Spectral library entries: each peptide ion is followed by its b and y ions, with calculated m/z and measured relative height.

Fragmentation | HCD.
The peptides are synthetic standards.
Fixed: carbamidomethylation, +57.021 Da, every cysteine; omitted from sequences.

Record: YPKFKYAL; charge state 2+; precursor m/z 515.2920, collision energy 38
132.1019 = 1000 y1
203.1390 = 380 y2
261.1234 = 230 b2
332.6945 = 100 b5^2
366.2024 = 90 y3
385.2340 = 170 y6^2
389.2183 = 190 b3
414.2262 = 110 b6^2
433.7604 = 700 y7^2
494.2973 = 360 y4
536.2867 = 180 b4
641.3657 = 570 y5
664.3817 = 250 b5
769.4607 = 850 y6
827.4450 = 120 b6
866.5134 = 230 y7
898.4822 = 80 b7

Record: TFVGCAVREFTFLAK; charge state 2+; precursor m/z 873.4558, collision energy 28
147.1128 = 500 y1
218.1499 = 1000 y2
249.1234 = 750 b2
331.2340 = 500 y3
634.8082 = 500 b11^2
749.3978 = 500 y13^2
1268.6093 = 250 b11
1415.6776 = 500 b12
1528.7617 = 500 b13
1599.7988 = 500 b14

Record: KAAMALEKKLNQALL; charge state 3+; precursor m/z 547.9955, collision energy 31
132.1019 = 490 y1
200.1394 = 70 b2
201.6121 = 10 b4^2
245.1860 = 560 y2
271.1765 = 60 b3
293.6727 = 40 b6^2
316.2231 = 10 y3
358.1940 = 50 b7^2
402.2169 = 150 b4
422.2415 = 20 b8^2
444.2816 = 20 y4
473.2541 = 590 b5
486.2890 = 70 b9^2
528.8242 = 20 y9^2
542.8310 = 90 b10^2
585.3663 = 30 y10^2
586.3381 = 300 b6
599.8525 = 150 b11^2
620.8848 = 20 y11^2
663.8818 = 140 b12^2
686.4050 = 40 y12^2
699.4003 = 1000 b13^2
715.3807 = 150 b7
721.9236 = 110 y13^2
755.9423 = 440 b14^2
757.4421 = 180 y14^2
799.5036 = 40 y7
843.4757 = 40 b8
927.5986 = 40 y8
1056.6411 = 20 y9
1084.6547 = 20 b10

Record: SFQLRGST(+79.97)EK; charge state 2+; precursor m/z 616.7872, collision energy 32
147.1128 = 1000 y1
235.1077 = 390 b2
276.1554 = 380 y2
363.1663 = 290 b3
632.3515 = 400 b5
689.3729 = 550 b6
776.4050 = 250 b7

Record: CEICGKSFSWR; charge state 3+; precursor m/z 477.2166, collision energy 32
175.1190 = 180 y1
290.0805 = 330 b2
298.1530 = 10 y4^2
361.1983 = 100 y2
403.1646 = 90 b3
405.7165 = 60 y6^2
434.2272 = 130 y7^2
448.2303 = 390 y3
514.2426 = 1000 y8^2
570.7845 = 400 y9^2
595.2987 = 310 y4
635.3058 = 140 y10^2
682.3307 = 800 y5
810.4257 = 80 y6
867.4471 = 290 y7
1027.4778 = 110 y8

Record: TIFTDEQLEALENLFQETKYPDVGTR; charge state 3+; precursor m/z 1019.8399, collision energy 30
175.1190 = 130 y1
215.1390 = 910 b2
276.1666 = 20 y2
333.1881 = 190 y3
362.2074 = 170 b3
432.2565 = 740 y4
463.2551 = 60 b4
547.2834 = 30 y5
578.2820 = 50 b5
644.3362 = 1000 y6
647.3253 = 50 y11^2
707.3246 = 70 b6
720.8595 = 80 y12^2
777.4016 = 50 y13^2
807.3995 = 500 y7
834.4230 = 130 y14^2
898.9443 = 130 y15^2
935.4945 = 130 y8
948.4673 = 50 b8
955.4863 = 170 y16^2
991.0049 = 290 y17^2
1036.5422 = 230 y9
1055.5262 = 270 y18^2
1112.0682 = 190 y19^2
1148.5470 = 20 b10
1165.5848 = 190 y10
1176.0975 = 50 y20^2
1240.6188 = 60 y21^2
1293.6433 = 180 y11
1298.1323 = 50 y22^2
1348.6561 = 80 y23^2
1440.7118 = 160 y12
1553.7958 = 60 y13
1667.8387 = 20 y14

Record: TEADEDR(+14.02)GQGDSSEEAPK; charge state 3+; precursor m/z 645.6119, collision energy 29
231.0975 = 280 b2
244.1656 = 100 y2
302.1347 = 30 b3
315.2027 = 30 y3
417.1616 = 10 b4
444.2453 = 20 y4
637.8022 = 40 y12^2
695.3157 = 70 y13^2
747.3519 = 30 y7
759.8370 = 100 y14^2
817.3505 = 250 y15^2
852.8690 = 1000 y16^2
917.3903 = 90 y17^2
919.4003 = 20 y9